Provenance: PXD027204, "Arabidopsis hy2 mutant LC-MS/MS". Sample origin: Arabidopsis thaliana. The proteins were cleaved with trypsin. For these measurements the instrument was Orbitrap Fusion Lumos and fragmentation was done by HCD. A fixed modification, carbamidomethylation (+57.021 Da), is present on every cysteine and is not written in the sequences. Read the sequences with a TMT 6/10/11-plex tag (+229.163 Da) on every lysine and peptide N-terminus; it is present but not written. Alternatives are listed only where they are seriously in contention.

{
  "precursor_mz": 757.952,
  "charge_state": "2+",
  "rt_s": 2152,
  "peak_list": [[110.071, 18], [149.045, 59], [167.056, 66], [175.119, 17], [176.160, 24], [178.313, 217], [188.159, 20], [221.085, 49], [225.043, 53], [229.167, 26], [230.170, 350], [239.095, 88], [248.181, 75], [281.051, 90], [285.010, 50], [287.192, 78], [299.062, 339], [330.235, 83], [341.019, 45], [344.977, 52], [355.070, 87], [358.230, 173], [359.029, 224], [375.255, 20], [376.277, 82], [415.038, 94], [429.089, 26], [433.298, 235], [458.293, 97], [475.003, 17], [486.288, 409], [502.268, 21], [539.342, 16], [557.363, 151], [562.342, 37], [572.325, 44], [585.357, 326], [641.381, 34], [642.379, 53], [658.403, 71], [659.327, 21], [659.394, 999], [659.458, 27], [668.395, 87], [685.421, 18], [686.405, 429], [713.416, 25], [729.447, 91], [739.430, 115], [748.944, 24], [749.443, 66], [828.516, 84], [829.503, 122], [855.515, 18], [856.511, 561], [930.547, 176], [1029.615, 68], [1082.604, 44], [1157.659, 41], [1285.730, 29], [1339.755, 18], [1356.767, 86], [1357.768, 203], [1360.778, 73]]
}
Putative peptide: GAQVTAVPEGK - 99%
Modifications: only the fixed ones
Molecular formula: C61[13C]8H117N15[15N]2O20
Calculated mass: 1513.8870 Da
Intensity explained: 65%
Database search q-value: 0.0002
Stretches of unproven order: A6-V7
Matched peaks: {"y1+": 376.277, "y2+": 433.298, "y3+": 562.342, "y4+": 659.394, "y6+": 829.503, "y7+": 930.547, "y8+": 1029.615, "b1+": 287.192, "b2+": 358.230, "b3+": 486.288, "b4+": 585.357, "b5+": 686.405, "b7+": 856.511, "b9+": 1082.604, "y4-H2O+": 641.381, "b5-H2O+": 668.395, "b6-H2O+": 739.430, "a2+": 330.235, "a3+": 458.293, "a4+": 557.363, "a7+": 828.516, "parent-H2O++": 748.944, "parent-NH3++": 749.443, "tag ion": 230.170}